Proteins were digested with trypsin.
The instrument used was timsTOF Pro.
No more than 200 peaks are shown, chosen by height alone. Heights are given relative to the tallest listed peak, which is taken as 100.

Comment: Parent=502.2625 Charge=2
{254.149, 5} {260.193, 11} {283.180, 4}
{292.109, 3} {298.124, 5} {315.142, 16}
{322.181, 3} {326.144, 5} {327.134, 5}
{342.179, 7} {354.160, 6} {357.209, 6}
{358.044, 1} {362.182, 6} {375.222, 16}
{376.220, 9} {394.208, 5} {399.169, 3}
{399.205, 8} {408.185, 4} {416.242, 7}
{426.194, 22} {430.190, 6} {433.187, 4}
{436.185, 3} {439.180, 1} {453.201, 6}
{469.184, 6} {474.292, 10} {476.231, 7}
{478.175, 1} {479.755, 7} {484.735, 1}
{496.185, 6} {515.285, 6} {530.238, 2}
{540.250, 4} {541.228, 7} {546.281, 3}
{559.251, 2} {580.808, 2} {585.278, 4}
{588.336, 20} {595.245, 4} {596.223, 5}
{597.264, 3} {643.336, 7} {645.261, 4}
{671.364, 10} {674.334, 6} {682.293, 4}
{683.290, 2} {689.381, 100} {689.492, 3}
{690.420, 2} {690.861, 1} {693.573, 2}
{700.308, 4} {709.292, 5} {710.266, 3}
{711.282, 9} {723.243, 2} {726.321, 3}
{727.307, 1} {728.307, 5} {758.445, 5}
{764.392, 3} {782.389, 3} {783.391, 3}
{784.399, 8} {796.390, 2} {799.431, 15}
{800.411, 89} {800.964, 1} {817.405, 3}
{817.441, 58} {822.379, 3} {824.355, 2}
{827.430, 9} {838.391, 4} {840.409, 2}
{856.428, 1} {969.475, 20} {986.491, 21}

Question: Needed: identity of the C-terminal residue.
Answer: Lysine, symbol K.

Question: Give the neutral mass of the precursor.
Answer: The value is 1002.510 Da, the product of (m/z − 1.00728) and 2.

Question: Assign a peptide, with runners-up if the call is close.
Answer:
- WQTNVDIK [99%]

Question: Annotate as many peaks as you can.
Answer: 260.193 = y2, 298.124 = b2-NH3, 315.142 = b2, 357.209 = y3-H2O, 375.222 = y3, 399.169 = b3-NH3, 430.190 = internal TNVD, 474.292 = y4, 530.238 = b4, 588.336 = y5, 671.364 = y6-H2O, 689.381 = y6, 726.321 = b6-H2O, 727.307 = b6-NH3, 799.431 = y7-H2O, 800.411 = y7-NH3, 817.441 = y7

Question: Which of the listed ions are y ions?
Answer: y2, y3, y4, y5, y6 and y7.

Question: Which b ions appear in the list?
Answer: b2 and b4.